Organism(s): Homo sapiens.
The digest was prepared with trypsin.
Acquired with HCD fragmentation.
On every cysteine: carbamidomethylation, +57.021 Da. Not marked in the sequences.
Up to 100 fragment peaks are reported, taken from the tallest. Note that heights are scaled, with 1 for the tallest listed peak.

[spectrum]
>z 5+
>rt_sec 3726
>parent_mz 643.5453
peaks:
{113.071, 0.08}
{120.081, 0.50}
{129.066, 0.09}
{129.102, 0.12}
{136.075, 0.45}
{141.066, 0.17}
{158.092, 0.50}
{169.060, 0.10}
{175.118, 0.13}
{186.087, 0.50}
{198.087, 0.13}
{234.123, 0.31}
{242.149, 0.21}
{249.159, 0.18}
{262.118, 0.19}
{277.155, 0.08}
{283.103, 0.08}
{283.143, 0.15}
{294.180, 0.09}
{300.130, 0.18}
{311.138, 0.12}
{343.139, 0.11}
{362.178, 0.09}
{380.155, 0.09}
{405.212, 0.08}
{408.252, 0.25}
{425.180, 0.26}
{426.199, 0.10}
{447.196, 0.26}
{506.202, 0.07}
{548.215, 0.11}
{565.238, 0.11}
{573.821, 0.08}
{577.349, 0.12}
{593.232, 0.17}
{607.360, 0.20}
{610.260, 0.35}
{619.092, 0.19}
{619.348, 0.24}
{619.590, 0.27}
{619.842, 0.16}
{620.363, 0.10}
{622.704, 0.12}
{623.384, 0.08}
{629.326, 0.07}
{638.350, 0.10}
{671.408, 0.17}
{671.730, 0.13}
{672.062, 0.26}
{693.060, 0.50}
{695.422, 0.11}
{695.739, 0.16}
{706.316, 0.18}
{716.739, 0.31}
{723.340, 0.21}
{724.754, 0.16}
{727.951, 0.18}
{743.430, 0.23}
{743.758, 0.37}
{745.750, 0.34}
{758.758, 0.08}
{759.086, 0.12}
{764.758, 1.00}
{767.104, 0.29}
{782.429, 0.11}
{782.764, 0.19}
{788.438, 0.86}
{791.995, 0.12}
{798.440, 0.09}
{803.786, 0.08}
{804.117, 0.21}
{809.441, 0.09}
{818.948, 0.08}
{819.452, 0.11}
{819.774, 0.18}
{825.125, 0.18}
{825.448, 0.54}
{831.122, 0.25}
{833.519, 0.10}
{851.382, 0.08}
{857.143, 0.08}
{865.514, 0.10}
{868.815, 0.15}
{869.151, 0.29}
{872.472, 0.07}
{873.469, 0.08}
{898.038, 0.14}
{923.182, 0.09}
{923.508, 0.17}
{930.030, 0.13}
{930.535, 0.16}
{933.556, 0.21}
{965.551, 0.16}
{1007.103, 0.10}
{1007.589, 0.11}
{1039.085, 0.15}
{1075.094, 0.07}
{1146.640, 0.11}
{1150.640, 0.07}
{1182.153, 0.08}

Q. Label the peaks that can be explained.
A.
y1 +R: 175.118
y6 2+: 408.252
y7 +D: 930.535
y10 2+ +GLL: 607.360
y11 2+ +K: 671.408
y12 2+ +I: 727.951
y13 2+ +K: 791.995
y14 2+ +M(ox): 865.514
y14 3+: 577.349
y15 2+ +E: 930.030
y15 3+: 620.363
y16 2+ +A: 965.551
y17 2+ +F: 1039.085
y17 3+: 693.060
y18 3+ +A: 716.739
y19 3+ +S: 745.750
y20 2+ +G: 1146.640
y20 3+: 764.758
y21 2+ +A: 1182.153
y21 3+: 788.438
y22 3+ +Q: 831.122
y23 3+ +L: 868.815
y24 3+ +Y: 923.182
b2 +NA: 186.087
b3 +N: 300.130
b4 +F: 447.196
b5 +Y: 610.260
b6 +L: 723.340
y14-CH4SO 2+: 833.519
y15-CH4SO 2+: 898.038
y16-CH4SO 2+: 933.556
b2-NH3: 169.060
b3-NH3: 283.103
b5-NH3: 593.232
b6-NH3: 706.316
a2: 158.092
internal AG: 129.066
internal NF-CO: 234.123
internal LQ: 242.149
internal YL-CO: 249.159
internal NF: 262.118
internal YL: 277.155
internal FY-CO: 283.143
internal FY: 311.138
internal YLQ: 405.212
internal NFY: 425.180
imm(F): 120.081
imm(Y): 136.075
y23 3+ isotope: 869.151

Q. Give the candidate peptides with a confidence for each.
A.
- NANFYLQAGSAFAEM(ox)KIKGLLDRKGLWR 99%

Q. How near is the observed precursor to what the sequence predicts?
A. The theoretical m/z is 643.5456, which gives an error of -0.5 ppm.

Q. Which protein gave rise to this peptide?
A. Polyunsaturated fatty acid lipoxygenase ALOX15B (ALOX15B, O15296), residues 181 to 208.

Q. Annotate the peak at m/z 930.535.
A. That's y7 at m/z 930.535, in other words the last 7 residues (DRKGLWR), charge 1+.

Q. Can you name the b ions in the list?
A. b2, b3, b4, b5 and b6.